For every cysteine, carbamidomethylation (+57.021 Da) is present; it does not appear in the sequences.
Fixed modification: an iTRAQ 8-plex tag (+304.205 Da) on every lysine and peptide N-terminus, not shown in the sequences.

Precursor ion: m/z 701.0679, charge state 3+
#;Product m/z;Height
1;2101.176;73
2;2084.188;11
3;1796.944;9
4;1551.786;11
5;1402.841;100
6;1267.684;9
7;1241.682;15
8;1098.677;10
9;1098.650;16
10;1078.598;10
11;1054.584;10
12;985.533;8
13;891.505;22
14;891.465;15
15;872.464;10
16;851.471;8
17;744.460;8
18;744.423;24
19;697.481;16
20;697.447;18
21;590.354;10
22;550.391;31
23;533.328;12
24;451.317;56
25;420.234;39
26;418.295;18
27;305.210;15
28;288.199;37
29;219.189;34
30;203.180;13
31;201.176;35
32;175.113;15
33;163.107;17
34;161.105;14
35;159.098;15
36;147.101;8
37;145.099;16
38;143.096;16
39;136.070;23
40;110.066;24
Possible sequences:
1. DLGPGFYVNHFVK, very strong, 99%
Modifications: only the fixed ones | Chemical formula: C86[13C]14H149N23[15N]2O24 | Precursor error: +9.6 ppm | Matched intensity: 36% | Bonds covered: 9 of 12 | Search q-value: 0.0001 | Protein match: 3-hydroxyisobutyrate dehydrogenase-like 1, mitochondrial (Ahy_A03g014502, A0A445DY80) | Protein positions: 260-272 | Species: Arachis hypogaea | Measured neutral mass: 2100.182 Da
Assignments:
* 420.234 = b1
* 451.317 = y1
* 533.328 = b2
* 550.391 = y2
* 590.354 = b3
* 697.447 = y3
* 744.423 = b5
* 891.505 = b6
* 1267.684 = b9
* 1551.786 = b11
* 2101.176 = precursor

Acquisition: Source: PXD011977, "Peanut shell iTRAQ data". Organism of origin: Arachis hypogaea. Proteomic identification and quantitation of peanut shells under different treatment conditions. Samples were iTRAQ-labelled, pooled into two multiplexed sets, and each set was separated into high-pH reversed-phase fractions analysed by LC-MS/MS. Recorded for this sample: run type: fraction series; material: shell; extract: high-pH reversed-phase peptide fraction; itraq channels: mixed treatment conditions. The peptides result from digestion with trypsin. Spectra from TripleTOF 5600.